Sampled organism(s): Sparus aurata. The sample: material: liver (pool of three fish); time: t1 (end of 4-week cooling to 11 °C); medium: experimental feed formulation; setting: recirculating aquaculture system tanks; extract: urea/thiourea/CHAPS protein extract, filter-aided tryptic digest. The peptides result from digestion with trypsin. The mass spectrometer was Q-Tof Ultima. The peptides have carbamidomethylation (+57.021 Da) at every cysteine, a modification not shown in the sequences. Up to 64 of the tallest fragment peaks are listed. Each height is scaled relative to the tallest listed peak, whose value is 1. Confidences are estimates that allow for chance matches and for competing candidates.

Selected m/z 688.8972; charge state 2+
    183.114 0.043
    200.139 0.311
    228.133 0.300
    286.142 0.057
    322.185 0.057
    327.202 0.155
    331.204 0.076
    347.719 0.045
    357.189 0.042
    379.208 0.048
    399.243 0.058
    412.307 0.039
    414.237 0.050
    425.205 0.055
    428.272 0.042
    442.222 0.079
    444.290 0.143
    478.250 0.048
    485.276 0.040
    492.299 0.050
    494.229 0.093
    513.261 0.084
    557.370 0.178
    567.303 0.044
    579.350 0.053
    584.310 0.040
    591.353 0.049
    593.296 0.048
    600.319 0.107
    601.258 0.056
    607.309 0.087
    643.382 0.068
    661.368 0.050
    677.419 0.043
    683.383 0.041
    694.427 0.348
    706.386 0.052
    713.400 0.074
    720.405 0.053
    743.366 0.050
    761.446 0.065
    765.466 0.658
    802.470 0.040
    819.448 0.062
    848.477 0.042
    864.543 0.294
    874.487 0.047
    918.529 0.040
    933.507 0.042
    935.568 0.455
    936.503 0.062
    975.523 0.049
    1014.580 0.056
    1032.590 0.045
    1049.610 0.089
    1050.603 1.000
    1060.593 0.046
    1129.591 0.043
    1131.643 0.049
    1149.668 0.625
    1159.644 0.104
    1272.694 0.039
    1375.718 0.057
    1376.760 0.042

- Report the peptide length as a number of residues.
  It contains 13 residues.

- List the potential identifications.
  NLVDAVAHILGVR
Chance of being right: 99%

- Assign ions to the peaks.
  1050.603 is y10; 765.466 is y7; 1149.668 is y11; 935.568 is y9; 694.427 is y6; 200.139 is a2; 228.133 is b2; 864.543 is y8; 557.370 is y5; 327.202 is b3; 444.290 is y4; 513.261 is b5; 442.222 is b4; 331.204 is y3; 322.185 is internal AHI; 425.205 is b4-NH3; 1131.643 is y11-H2O; 379.208 is internal AVAH; 1032.590 is y10-H2O; 347.719 is y6++; 677.419 is y6-NH3; 933.507 is b9; 683.383 is b7; 918.529 is y9-NH3

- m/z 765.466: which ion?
  Ion: y7. m/z: 765.466. Corresponds to the last 7 residues (AHILGVR), charge 1+.

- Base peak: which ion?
  m/z: 1050.603 | Ion: y10 | Description: the last 10 residues (DAVAHILGVR), charge 1+

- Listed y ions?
  y3, y4, y5, y6, y7, y8, y9, y10 and y11.